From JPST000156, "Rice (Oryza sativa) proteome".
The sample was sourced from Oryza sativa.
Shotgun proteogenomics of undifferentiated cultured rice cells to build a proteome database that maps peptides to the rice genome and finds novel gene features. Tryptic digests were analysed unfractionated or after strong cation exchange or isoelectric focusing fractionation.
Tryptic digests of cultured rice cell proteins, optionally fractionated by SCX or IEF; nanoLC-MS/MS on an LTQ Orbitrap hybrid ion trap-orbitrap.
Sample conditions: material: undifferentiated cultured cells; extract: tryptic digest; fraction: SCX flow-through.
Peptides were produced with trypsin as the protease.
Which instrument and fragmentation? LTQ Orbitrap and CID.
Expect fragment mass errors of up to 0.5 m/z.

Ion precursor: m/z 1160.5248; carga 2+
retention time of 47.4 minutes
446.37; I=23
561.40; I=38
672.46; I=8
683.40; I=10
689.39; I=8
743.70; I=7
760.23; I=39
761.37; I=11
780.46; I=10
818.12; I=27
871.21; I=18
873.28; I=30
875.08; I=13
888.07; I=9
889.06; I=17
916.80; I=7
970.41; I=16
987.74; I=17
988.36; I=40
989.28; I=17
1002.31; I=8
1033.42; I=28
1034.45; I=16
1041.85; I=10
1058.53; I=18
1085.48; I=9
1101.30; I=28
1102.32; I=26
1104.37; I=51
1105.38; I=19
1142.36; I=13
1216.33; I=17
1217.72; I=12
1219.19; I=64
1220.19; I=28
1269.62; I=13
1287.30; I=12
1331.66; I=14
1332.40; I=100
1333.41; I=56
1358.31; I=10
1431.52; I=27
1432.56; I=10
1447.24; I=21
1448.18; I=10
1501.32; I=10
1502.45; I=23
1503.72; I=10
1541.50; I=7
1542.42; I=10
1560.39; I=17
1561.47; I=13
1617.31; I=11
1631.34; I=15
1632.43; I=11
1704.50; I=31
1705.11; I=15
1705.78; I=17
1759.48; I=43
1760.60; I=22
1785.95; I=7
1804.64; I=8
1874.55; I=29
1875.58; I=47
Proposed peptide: LC(cam)DQVSDAVLDAC(cam)LAQDPDSK
Conf.: secure
Modified residues: carbamidomethylation on C2 and carbamidomethylation on C13 | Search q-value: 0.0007 | Measured neutral mass: 2319.035 Da | Order not shown by the fragments: L1-V5, P18-K21
Matched peaks:
| m/z | ion |
|---|---|
| 561.40 | y5 |
| 689.39 | y6 |
| 760.23 | y7 |
| 761.37 | y7 13C |
| 818.12 | b7 |
| 871.21 | b8-H2O |
| 873.28 | y8 |
| 889.06 | b8 |
| 970.41 | b9-H2O |
| 988.36 | b9 |
| 989.28 | b9 13C |
| 1033.42 | y9 |
| 1034.45 | y9 13C |
| 1101.30 | b10 |
| 1104.37 | y10 |
| 1105.38 | y10 13C |
| 1216.33 | b11 |
| 1219.19 | y11 |
| 1220.19 | y11 13C |
| 1287.30 | b12 |
| 1332.40 | y12 |
| 1333.41 | y12 13C |
| 1431.52 | y13 |
| 1432.56 | y13 13C |
| 1447.24 | b13 |
| 1448.18 | b13 13C |
| 1502.45 | y14 |
| 1542.42 | b14-H2O |
| 1560.39 | b14 |
| 1561.47 | b14 13C |
| 1617.31 | y15 |
| 1631.34 | b15 |
| 1632.43 | b15 13C |
| 1704.50 | y16 |
| 1759.48 | b16 |
| 1760.60 | b16 13C |
| 1874.55 | b17 |